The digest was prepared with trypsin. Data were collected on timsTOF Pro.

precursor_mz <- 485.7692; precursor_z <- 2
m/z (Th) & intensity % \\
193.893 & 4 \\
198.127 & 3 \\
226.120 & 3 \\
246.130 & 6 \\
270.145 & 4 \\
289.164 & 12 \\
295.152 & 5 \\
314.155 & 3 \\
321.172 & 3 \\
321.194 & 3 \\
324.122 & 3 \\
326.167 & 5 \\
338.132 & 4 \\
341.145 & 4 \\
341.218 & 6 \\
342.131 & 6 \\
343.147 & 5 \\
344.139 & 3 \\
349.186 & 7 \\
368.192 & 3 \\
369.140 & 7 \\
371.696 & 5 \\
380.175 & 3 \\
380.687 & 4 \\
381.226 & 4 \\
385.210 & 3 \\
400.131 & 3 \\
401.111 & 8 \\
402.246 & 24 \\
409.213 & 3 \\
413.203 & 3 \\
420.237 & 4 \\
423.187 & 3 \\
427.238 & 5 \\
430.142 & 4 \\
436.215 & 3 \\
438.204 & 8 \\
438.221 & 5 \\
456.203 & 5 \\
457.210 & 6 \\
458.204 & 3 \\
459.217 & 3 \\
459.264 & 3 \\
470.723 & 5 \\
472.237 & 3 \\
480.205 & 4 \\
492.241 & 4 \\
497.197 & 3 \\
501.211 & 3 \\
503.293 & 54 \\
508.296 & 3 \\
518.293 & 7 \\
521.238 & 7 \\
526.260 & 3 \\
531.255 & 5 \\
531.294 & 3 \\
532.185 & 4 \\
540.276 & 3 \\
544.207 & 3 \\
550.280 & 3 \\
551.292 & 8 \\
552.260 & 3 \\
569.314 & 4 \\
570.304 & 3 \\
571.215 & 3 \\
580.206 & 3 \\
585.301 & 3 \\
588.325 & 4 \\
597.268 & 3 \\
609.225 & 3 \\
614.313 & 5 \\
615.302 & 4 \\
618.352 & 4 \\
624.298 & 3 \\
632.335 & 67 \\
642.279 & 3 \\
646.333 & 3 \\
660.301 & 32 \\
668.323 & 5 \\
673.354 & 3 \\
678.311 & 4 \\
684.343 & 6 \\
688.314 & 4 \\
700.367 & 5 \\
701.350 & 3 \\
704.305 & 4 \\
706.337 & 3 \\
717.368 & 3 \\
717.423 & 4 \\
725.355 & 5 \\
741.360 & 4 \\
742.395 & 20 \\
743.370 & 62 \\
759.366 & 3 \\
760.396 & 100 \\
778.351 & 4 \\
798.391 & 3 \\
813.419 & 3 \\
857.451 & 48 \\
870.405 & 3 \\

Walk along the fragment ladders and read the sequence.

The precursor ion at m/z 485.7692 carries charge 2+, so its neutral mass is 969.524 Da.

y series, reading in from the C-terminus, initial value water plus a proton (19.018):
y2 289.164: +270.146 = maybe N + R; order not shown
y3 402.246: +113.082 = L/I
y4 503.293: +101.047 = T
y5 632.335: +129.042 = E
y6 760.396: +128.061 = Q
y7 857.451: +97.055 = P
What remains between the final y ion and the whole peptide (MH+)? 113.08 = L/I

Partial sequence: LPQETL<270.146>. Each L may be isoleucine.

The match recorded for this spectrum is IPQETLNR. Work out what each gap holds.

Gap 270.146 -> NR (270.144)
The peptide's calculated mass is 969.524 Da.

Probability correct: 0.99
What each peak is:
y6 760.40
y5 632.34
y6-NH3 743.37
y4 503.29
y7 857.45
y3 402.25
y6-H2O 742.40
y2 289.16
b5-H2O 551.29
y6-H2O²⁺ 371.70
y5-NH3 615.30
b3-H2O 321.19
b5-NH3 552.26
internal-PQ 226.12
internal-QETL 472.24